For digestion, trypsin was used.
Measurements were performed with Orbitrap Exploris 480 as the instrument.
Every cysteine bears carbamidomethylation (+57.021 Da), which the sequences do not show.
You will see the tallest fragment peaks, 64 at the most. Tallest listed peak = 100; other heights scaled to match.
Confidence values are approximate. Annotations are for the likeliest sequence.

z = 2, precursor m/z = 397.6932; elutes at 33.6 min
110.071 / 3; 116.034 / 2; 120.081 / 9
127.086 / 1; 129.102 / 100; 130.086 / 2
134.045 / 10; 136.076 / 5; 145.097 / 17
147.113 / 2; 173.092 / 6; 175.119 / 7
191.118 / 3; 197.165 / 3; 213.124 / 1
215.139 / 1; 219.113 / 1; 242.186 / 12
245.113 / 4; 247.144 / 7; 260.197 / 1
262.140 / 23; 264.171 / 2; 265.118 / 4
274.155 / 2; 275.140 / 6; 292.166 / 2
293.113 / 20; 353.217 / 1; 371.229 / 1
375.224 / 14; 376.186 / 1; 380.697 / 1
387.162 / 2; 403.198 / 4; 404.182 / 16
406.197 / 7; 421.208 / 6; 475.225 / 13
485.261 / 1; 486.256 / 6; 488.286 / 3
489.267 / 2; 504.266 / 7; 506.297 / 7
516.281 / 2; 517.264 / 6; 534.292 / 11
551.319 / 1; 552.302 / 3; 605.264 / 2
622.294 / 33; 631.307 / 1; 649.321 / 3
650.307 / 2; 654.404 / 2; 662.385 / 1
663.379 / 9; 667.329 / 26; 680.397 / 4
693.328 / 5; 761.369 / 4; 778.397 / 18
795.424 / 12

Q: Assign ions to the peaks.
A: y(1) = 175.119; y(4) = 475.225; y(5) = 622.294; y(6) = 693.328; b(2) = 173.092; y(3)-NH3 = 387.162; y(5)-NH3 = 605.264; a(2) = 145.097; a(3) = 292.166; F immonium = 120.081

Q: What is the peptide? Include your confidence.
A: TAFANDR (99%)

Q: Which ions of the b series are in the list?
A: b2.

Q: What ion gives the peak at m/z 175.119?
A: Assignment for m/z 175.119: y(1), i.e. the last residue (R), charge 1+.

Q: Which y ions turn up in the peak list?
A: y1, y4, y5 and y6.